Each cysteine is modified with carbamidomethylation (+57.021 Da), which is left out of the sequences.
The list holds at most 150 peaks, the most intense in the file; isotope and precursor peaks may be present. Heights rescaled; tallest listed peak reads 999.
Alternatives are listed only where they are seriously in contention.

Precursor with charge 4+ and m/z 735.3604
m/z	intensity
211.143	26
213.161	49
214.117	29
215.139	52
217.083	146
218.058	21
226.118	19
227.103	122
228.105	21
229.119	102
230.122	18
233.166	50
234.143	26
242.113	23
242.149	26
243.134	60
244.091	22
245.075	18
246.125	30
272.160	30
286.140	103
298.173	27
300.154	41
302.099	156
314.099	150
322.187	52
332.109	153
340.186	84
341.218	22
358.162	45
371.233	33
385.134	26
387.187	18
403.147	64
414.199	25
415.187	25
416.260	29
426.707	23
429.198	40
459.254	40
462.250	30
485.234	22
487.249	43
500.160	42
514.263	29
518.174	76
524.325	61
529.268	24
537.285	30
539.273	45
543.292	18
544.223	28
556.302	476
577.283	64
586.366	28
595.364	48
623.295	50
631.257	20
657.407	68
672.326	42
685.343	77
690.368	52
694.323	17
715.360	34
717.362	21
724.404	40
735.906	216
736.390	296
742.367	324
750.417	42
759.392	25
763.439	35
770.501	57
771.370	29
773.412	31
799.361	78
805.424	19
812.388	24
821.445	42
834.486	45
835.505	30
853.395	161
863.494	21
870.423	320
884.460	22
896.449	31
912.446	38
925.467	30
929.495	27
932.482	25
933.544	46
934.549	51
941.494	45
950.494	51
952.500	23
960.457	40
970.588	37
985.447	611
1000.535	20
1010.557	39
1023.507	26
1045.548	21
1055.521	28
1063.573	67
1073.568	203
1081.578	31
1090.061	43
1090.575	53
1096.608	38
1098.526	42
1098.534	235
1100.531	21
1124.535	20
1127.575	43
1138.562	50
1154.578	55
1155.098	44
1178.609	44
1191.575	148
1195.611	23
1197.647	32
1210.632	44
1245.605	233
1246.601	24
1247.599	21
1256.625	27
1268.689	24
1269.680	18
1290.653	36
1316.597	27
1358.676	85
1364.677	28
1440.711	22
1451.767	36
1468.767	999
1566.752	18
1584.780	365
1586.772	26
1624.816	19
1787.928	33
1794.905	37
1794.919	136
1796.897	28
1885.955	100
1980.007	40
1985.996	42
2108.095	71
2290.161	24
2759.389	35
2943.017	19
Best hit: DTDADIEAGAGKPIPEIFIDQGEPHFR, near certain, 99%
Modifications: none
Error: -0.7 ppm
Share of listed intensity explained: 47%
Cleavages seen: 18 of 26
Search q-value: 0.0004
Protein's organism: Streptomyces rimosus
Precursor neutral mass: 2937.412 Da
Fragment annotation: y2+ 322.187, y4+ 556.302, y5+ 685.343, y5+++ 229.119, y6+ 742.367, y7+ 870.423, y8+ 985.447, y9+ 1098.534, y10+ 1245.605, y11+ 1358.676, y13+ 1584.780, y15+ 1794.919, y19+ 2108.095, y20++ 1090.061, y21++ 1154.578, b2+ 217.083, b3+ 332.109, b4+ 403.147, b5+ 518.174, b6+ 631.257, y4-NH3+ 539.273, y7-NH3+ 853.395, y7-H2O++ 426.707, y19-H2O++ 1045.548, y21-H2O+ 2290.161, b3-H2O+ 314.099, b4-H2O+ 385.134, b5-H2O+ 500.160, b18-NH3++ 912.446, internal-PI 211.143, internal-IE-CO 215.139, internal-PE 227.103, internal-IE 243.134, internal-DQ 244.091, internal-ADI 300.154, internal-DAD 302.099, internal-IPE 340.186, internal-DIE 358.162, internal-IDQG 414.199, internal-ADIE 429.198, internal-PE iso1 228.105, y10+ iso1 1246.601, y10+ iso2 1247.599

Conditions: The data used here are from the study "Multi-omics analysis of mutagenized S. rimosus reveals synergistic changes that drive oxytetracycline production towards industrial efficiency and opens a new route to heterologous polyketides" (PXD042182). Derived from Streptomyces rimosus subsp. rimosus. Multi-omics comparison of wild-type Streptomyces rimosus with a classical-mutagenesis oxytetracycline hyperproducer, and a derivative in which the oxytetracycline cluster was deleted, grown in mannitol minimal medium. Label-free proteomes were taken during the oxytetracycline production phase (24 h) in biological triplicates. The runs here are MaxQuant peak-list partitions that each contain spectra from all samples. Sample details: material: cells. Enzymatic digestion was performed using trypsin. These spectra were measured on Q Exactive HF. Where isotope peaks gave a fragment's charge, it was converted to its singly charged m/z.